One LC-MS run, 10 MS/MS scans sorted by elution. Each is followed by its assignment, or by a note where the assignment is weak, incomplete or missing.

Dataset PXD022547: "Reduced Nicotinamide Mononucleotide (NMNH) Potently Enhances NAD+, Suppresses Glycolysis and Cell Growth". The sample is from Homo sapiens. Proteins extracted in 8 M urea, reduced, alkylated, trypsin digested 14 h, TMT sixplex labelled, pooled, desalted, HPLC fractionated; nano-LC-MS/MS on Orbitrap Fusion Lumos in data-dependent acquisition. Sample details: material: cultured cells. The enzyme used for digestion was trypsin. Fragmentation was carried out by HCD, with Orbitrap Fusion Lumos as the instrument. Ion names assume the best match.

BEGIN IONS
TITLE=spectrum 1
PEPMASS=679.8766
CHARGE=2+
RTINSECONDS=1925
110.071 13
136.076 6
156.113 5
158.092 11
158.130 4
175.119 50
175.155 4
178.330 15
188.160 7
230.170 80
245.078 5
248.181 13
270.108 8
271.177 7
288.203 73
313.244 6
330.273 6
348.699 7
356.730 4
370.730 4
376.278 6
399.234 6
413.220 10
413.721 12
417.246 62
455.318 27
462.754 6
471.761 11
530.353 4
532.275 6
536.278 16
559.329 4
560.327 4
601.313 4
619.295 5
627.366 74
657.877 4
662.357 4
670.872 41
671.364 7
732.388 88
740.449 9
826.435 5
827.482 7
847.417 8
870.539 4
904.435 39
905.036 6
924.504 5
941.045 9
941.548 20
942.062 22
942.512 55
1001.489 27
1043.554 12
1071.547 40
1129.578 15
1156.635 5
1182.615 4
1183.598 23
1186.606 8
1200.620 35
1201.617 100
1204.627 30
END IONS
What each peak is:
m/z 175.119: y1 +R
m/z 288.203: y2 +L
m/z 417.246: y3 +E
m/z 532.275: y4 +D
m/z 732.388: y6 +LS
m/z 847.417: y7 +D
m/z 904.435: y8 +G
m/z 1001.489: y9 +P
m/z 455.318: b2 +K[+229.1629]P
m/z 627.366: b4 +GD
m/z 740.449: b5 +L
m/z 370.730: b5++
m/z 827.482: b6 +S
m/z 942.512: b7 +D
m/z 471.761: b7++
m/z 1071.547: b8 +E
m/z 536.278: b8++
m/z 158.092: y1-NH3
m/z 271.177: y2-NH3
m/z 399.234: y3-H2O
m/z 924.504: b7-H2O
m/z 462.754: b7-H2O++
m/z 330.273: a1
m/z 1043.554: a8
m/z 670.872: parent-H2O++
m/z 671.364: parent-NH3++
m/z 245.078: internal DE
m/z 270.108: internal PGD
m/z 230.170: intact tag
Proposed peptide: K[+229.1629]PGDLSDELR, medium, 70%; else [+229.1629]-KPGDLSDELR, very low, 25%
Same sequence; the site is what is uncertain.
Organism: Homo sapiens

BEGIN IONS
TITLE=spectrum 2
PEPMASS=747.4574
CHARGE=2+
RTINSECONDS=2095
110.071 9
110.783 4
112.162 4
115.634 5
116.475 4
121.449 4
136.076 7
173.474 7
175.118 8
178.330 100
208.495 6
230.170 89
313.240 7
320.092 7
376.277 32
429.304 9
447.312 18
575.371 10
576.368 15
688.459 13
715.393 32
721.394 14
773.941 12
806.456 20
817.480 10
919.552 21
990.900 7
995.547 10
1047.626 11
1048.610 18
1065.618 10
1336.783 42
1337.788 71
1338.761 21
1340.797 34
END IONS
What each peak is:
m/z 376.277: y1 +K[+229.1629]
m/z 447.312: y2 +A
m/z 575.371: y3 +Q
m/z 688.459: y4 +L
m/z 1065.618: y7 +FTE
m/z 429.304: b2 +K[+229.1629]A
m/z 576.368: b3 +F
m/z 806.456: b5 +TE
m/z 919.552: b6 +L
m/z 230.170: intact tag
Proposed peptide: K[+229.1629]AFTELQAK[+229.1629], medium, 80%; else [+229.1629]-KAFTELQAK[+229.1629], very low, 10%
Same sequence; the site is what is uncertain.
Organism: Homo sapiens

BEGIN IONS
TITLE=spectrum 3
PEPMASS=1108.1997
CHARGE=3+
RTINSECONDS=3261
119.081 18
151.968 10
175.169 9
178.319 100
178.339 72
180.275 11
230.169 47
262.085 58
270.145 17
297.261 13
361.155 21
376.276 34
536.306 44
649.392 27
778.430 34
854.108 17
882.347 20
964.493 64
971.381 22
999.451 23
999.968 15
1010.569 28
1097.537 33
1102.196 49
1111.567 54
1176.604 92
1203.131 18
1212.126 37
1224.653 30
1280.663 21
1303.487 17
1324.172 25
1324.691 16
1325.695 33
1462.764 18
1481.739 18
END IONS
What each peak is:
m/z 376.276: y1 +K[+229.1629]
m/z 536.306: y2 +C[+57.0215]
m/z 649.392: y3 +L
m/z 778.430: y4 +E
m/z 1097.537: y7 +FGD
m/z 1176.604: y16++
m/z 1212.126: y17++ +A
m/z 1280.663: y18++ +H
m/z 1324.172: y19++ +S
m/z 1481.739: y22++ +ADE
m/z 262.085: b2 +TC[+57.0215]
m/z 361.155: b3 +V
m/z 971.381: b9
m/z 1203.131: y17-H2O++
m/z 882.347: b8-H2O
m/z 1102.196: parent-H2O+++
m/z 230.169: intact tag
Proposed peptide: TC[+57.0215]VADESHAGC[+57.0215]EK[+229.1629]SLHTLFGDELC[+57.0215]K[+229.1629], fairly high, 90%
Organism: Bos taurus

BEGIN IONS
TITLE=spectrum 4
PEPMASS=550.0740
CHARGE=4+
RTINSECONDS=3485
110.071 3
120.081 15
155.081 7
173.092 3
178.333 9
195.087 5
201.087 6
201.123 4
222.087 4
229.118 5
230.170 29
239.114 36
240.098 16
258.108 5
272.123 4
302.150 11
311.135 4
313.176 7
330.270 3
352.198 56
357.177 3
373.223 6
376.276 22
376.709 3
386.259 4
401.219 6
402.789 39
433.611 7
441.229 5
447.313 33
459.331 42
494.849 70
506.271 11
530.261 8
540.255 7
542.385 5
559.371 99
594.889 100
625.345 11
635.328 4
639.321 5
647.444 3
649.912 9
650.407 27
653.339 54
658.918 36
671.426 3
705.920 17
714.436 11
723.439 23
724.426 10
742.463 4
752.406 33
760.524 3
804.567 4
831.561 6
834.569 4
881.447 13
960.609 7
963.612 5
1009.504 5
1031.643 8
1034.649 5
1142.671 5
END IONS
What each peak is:
m/z 376.276: y1 +K[+229.1629]
m/z 447.313: y2 +A
m/z 804.567: y3 +K[+229.1629]
m/z 402.789: y3++
m/z 459.331: y4++ +L
m/z 494.849: y5++ +A
m/z 559.371: y6++ +E
m/z 594.889: y7++ +A
m/z 658.918: y8++ +Q
m/z 723.439: y9++ +E
m/z 239.114: b2 +TH
m/z 352.198: b3 +L
m/z 506.271: b5 +PG
m/z 653.339: b6 +F
m/z 752.406: b7 +V
m/z 376.709: b7++
m/z 881.447: b8 +E
m/z 441.229: b8++
m/z 1009.504: b9 +Q
m/z 649.912: y8-H2O++
m/z 650.407: y8-NH3++
m/z 714.436: y9-H2O++
m/z 635.328: b6-H2O
m/z 625.345: a6
m/z 155.081: internal PG
m/z 173.092: internal AE-CO
m/z 201.087: internal AE
m/z 201.123: internal VE-CO
m/z 229.118: internal VE
m/z 240.098: internal EQ-H2O
m/z 258.108: internal EQ
m/z 272.123: internal AEA
m/z 302.150: internal PGF
m/z 357.177: internal VEQ
m/z 401.219: internal PGFV
m/z 530.261: internal PGFVE
m/z 542.385: internal ALK[+229.1629]
m/z 671.426: internal EALK[+229.1629]
m/z 110.071: immonium H
m/z 120.081: immonium F
m/z 230.170: intact tag
Proposed peptide: THLPGFVEQAEALK[+229.1629]AK[+229.1629], high, 99%
Organism: Homo sapiens

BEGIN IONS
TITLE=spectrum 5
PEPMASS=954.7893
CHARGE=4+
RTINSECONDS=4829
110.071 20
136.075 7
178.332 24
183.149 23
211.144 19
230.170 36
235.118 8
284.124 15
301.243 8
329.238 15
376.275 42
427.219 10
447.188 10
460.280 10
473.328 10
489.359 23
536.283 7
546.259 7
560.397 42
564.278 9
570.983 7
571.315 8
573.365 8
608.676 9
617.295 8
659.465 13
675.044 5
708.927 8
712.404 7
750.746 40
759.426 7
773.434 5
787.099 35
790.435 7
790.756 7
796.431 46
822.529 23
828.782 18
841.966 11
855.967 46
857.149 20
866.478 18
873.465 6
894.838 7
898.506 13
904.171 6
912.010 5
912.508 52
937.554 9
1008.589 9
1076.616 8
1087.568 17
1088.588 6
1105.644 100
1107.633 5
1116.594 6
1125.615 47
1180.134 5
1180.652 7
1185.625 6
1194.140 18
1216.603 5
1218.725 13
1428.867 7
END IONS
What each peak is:
m/z 376.275: y1 +K[+229.1629]
m/z 489.359: y2 +I
m/z 560.397: y3 +A
m/z 659.465: y4 +V
m/z 822.529: y5 +Y
m/z 937.554: y6 +D
m/z 1008.589: y7 +A
m/z 1105.644: y8 +P
m/z 1218.725: y9 +I
m/z 1428.867: y11 +PI
m/z 329.238: b1 +[+229.1629]-V
m/z 460.280: b2 +M
m/z 573.365: b3 +I
m/z 759.426: b5 +GE
m/z 873.465: b6 +N
m/z 1087.568: b8 +VD
m/z 1216.603: b9 +E
m/z 855.967: b11++ +K[+229.1629]H
m/z 570.983: b11+++
m/z 912.508: b12++ +L
m/z 608.676: b12+++
m/z 712.404: b15+++ +PTL
m/z 1125.615: b16++ +D
m/z 750.746: b16+++
m/z 1194.140: b17++ +H
m/z 796.431: b17+++
m/z 828.782: b18+++ +P
m/z 866.478: b19+++ +I
m/z 904.171: b20+++ +I
m/z 1185.625: b17-NH3++
m/z 301.243: a1
m/z 183.149: internal LP-CO
m/z 211.144: internal LP
m/z 235.118: internal HP
m/z 284.124: internal PAD
m/z 427.219: internal PTLD
m/z 447.188: internal PADY
m/z 546.259: internal PADYV
m/z 564.278: internal PTLDH
m/z 617.295: internal PADYVA
m/z 110.071: immonium H
m/z 136.075: immonium Y
m/z 230.170: intact tag
m/z 571.315: b11+++ M+1
Proposed peptide: [+229.1629]-VMIGENVDEK[+229.1629]HLPTLDHPIIPADYVAIK[+229.1629] as its M+1 isotope, high, 99%
Organism: Homo sapiens

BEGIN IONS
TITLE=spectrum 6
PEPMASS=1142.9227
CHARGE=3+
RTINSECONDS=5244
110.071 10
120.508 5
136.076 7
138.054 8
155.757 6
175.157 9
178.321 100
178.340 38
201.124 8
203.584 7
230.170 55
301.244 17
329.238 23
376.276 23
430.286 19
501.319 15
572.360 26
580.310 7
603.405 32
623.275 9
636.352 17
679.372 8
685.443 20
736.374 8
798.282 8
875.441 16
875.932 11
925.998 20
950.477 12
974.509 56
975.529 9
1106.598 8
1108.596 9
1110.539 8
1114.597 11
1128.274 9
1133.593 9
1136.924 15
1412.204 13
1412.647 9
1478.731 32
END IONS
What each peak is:
m/z 376.276: y1 +K[+229.1629]
m/z 603.405: y3 +NL
m/z 1108.596: y7
m/z 1478.731: y11
m/z 875.441: y13++ +RN[+0.9840]
m/z 329.238: b1 +[+229.1629]-V
m/z 430.286: b2 +T
m/z 501.319: b3 +A
m/z 572.360: b4 +A
m/z 685.443: b5 +I
m/z 974.509: b16++
m/z 301.244: a1
m/z 1136.924: parent-NH3+++
m/z 136.076: immonium Y
m/z 230.170: intact tag
Proposed peptide: [+229.1629]-VTAAIASNIWAAYDRN[+0.9840]GNQAFNEDNLK[+229.1629] as its M+1 isotope, fairly high, 85%
Organism: Homo sapiens

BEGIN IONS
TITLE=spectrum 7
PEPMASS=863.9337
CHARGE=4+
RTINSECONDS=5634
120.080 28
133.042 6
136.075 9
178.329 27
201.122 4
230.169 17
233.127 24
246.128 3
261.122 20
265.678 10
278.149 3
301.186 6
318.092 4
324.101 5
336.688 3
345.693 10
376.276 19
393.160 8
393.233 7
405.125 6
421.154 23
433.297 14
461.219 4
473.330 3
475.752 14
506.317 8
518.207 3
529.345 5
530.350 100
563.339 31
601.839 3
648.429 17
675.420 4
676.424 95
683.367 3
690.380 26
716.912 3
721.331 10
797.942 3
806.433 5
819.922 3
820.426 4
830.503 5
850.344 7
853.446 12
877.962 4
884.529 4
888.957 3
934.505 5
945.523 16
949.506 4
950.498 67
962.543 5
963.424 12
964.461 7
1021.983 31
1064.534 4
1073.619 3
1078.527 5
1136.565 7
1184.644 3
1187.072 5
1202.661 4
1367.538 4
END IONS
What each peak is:
m/z 376.276: y1 +K[+229.1629]
m/z 433.297: y2 +G
m/z 530.350: y3 +P
m/z 265.678: y3++
m/z 690.380: y4 +C[+57.0215]
m/z 345.693: y4++
m/z 853.446: y5 +Y
m/z 950.498: y6 +P
m/z 475.752: y6++
m/z 1073.619: b8
m/z 1202.661: b9 +E
m/z 601.839: b9++
m/z 683.367: b10++ +Y
m/z 819.922: b12++ +C[+57.0215]I
m/z 964.461: b15++ +SSD
m/z 1021.983: b16++ +D
m/z 1078.527: b17++ +L
m/z 1184.644: b9-H2O
m/z 1187.072: b19-NH3++
m/z 201.122: internal IS
m/z 233.127: internal PY-CO
m/z 261.122: internal PY
m/z 318.092: internal SDD
m/z 324.101: internal YC[+57.0215]
m/z 405.125: internal SSDD
m/z 421.154: internal PYC[+57.0215]
m/z 518.207: internal PYC[+57.0215]P
m/z 120.080: immonium F
m/z 133.042: immonium C(cam)
m/z 136.075: immonium Y
m/z 230.169: intact tag
m/z 820.426: b12++ M+1
Proposed peptide: YLGIPGDK[+229.1629]EYC[+57.0215]ISSDDLFSLPYC[+57.0215]PGK[+229.1629], high, 99%
Organism: Homo sapiens

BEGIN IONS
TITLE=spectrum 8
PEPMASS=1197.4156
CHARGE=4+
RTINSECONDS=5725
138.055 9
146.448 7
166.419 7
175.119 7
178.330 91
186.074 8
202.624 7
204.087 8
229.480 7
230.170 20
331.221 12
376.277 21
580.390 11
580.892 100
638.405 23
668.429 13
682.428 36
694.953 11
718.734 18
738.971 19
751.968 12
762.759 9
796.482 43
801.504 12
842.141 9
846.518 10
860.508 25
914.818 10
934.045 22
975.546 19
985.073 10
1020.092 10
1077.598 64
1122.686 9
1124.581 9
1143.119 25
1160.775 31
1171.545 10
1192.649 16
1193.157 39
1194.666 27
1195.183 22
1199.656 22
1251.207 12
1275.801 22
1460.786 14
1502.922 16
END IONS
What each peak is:
m/z 376.277: y1 +K[+229.1629]
m/z 1160.775: y7
m/z 580.892: y7++
m/z 1275.801: y8 +N[+0.9840]
m/z 638.405: y8++
m/z 694.953: y9++ +L
m/z 1502.922: y10 +N
m/z 751.968: y10++
m/z 801.504: y11++ +V
m/z 1194.666: y19++
m/z 1251.207: y20++ +L
m/z 331.221: b1 +[+229.1629]-T
m/z 682.428: b9++
m/z 738.971: b10++ +I
m/z 796.482: b11++ +D
m/z 860.508: b12++ +Q
m/z 934.045: b13++ +F
m/z 1020.092: b15++ +TA
m/z 1077.598: b16++ +D
m/z 718.734: b16+++
m/z 1143.119: b17++ +M
m/z 1199.656: b18++ +L
m/z 914.818: b22+++
m/z 975.546: b14-H2O++
m/z 1192.649: parent-H2O++++
m/z 230.170: intact tag
Proposed peptide: [+229.1629]-TIGTK[+229.1629]PVAHIDQFTADMLGSAELAEEVNLN[+0.9840]GSGK[+229.1629]LLK[+229.1629] as its M+1 isotope, fairly high, 90%
Organism: Homo sapiens

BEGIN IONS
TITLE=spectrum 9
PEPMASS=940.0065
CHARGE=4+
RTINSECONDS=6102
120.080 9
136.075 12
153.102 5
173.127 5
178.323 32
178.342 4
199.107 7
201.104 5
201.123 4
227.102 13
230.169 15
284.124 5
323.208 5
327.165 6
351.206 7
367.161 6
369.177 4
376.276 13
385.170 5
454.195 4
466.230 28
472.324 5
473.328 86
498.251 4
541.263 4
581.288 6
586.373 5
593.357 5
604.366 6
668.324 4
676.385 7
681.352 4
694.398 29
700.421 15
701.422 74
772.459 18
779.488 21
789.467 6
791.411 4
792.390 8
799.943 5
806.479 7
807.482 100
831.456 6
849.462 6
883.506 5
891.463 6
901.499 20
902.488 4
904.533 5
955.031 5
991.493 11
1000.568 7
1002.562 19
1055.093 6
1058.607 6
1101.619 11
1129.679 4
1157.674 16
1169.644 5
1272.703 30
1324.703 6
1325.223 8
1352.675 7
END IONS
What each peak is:
m/z 376.276: y1 +K[+229.1629]
m/z 473.328: y2 +P
m/z 604.366: y3 +M
m/z 701.422: y4 +P
m/z 772.459: y5 +A
m/z 901.499: y6 +E
m/z 1000.568: y7 +V
m/z 1101.619: y8 +T
m/z 593.357: b2 +[+229.1629]-K[+72.0211]Y
m/z 694.398: b3 +T
m/z 807.482: b4 +L
m/z 904.533: b5 +P
m/z 1058.607: b7 +PG
m/z 1157.674: b8 +V
m/z 1272.703: b9 +D
m/z 799.943: b12++ +PTQ
m/z 849.462: b13++ +V
m/z 676.385: b3-H2O
m/z 789.467: b4-H2O
m/z 779.488: a4
m/z 1129.679: a8
m/z 173.127: internal SL-CO
m/z 199.107: internal PT
m/z 201.123: internal SL
m/z 227.102: internal PE
m/z 284.124: internal PEG
m/z 327.165: internal PTQ
m/z 369.177: internal PGVD
m/z 385.170: internal PEGT
m/z 466.230: internal PPGVD
m/z 136.075: immonium Y
m/z 230.169: intact tag
Proposed peptide: [+229.1629]-K[+72.0211]YTLPPGVDPTQVSSSLSPEGTLTVEAPMPK[+229.1629], medium, 75%

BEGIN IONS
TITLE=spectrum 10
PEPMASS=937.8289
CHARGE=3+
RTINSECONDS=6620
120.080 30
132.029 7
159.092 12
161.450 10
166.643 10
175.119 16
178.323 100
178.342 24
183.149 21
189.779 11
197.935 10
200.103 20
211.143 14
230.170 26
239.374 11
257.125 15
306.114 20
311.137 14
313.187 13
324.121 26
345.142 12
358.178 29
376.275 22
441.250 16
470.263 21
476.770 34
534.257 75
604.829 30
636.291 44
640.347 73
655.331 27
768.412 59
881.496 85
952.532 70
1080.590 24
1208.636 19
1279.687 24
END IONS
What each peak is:
m/z 324.121: y3 +M[+15.9949]SA
m/z 534.257: y5 +PL
m/z 655.331: b3 +[+229.1629]-FYD
m/z 768.412: b4 +L
m/z 881.496: b5 +L
m/z 952.532: b6 +A
m/z 1080.590: b7 +Q
m/z 1279.687: b9 +QA
m/z 306.114: y3-H2O
m/z 470.263: y5-CH4SO
m/z 183.149: internal PL-CO
m/z 200.103: internal AQ
m/z 211.143: internal PL
m/z 257.125: internal QQ
m/z 313.187: internal LAQ
m/z 345.142: internal SEQ
m/z 358.178: internal PLM[+15.9949]
m/z 120.080: immonium F
m/z 230.170: intact tag
Proposed peptide: [+229.1629]-FYDLLAQQAILSLESEQVPLM[+15.9949]SA, fairly high, 90%
Organism: Homo sapiens